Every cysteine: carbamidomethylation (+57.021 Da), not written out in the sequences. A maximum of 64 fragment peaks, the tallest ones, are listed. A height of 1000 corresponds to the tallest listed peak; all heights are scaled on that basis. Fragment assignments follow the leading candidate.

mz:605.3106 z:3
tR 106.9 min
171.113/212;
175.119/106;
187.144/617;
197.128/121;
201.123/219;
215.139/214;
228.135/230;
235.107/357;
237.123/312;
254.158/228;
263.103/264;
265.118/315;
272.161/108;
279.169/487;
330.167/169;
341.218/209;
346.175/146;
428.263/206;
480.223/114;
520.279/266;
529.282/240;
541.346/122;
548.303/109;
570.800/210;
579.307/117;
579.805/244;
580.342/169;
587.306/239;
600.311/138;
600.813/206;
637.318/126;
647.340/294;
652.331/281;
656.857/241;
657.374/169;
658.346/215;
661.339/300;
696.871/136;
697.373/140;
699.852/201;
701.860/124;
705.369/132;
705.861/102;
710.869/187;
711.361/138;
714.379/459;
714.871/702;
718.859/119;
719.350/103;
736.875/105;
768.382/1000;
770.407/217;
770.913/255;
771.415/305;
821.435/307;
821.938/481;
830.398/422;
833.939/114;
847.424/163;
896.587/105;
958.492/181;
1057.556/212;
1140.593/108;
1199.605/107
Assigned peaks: 279.169 -> y2 +FL; 254.158 -> b2 +RP; 587.306 -> b4 +WF; 658.346 -> b5 +A; 830.398 -> b7 +GD; 958.492 -> b8 +K; 1057.556 -> b9 +V; 529.282 -> b9 2+; 579.805 -> b10 2+ +T; 661.339 -> b11 2+ +Y; 710.869 -> b12 2+ +V; 768.382 -> b13 2+ +D; 520.279 -> b9-H2O 2+; 1140.593 -> b10-H2O; 570.800 -> b10-H2O 2+; 652.331 -> b11-H2O 2+; 701.860 -> b12-H2O 2+
Rank 1: RPWFAGDKVTYVDFL (confidence 99%)
Precursor error: -5.5 ppm | Intensity explained: 33% | Bonds covered: 10 of 14 | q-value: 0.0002 | Precursor neutral mass: 1812.910 Da | Cleavage: one end was not made by the enzyme | Order not fixed by the main ion series: R1-P2, W3-F4, G6-D7, F14-L15

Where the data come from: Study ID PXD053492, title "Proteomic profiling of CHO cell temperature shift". The origin of the sample is Cricetulus griseus. Sample details: strain: CHO-K1 (monoclonal antibody producing); material: cells; medium: SFM-II; treatment: 37 °C (no shift). Protease used: trypsin. Mass spectrometer Orbitrap Eclipse, fragmentation HCD.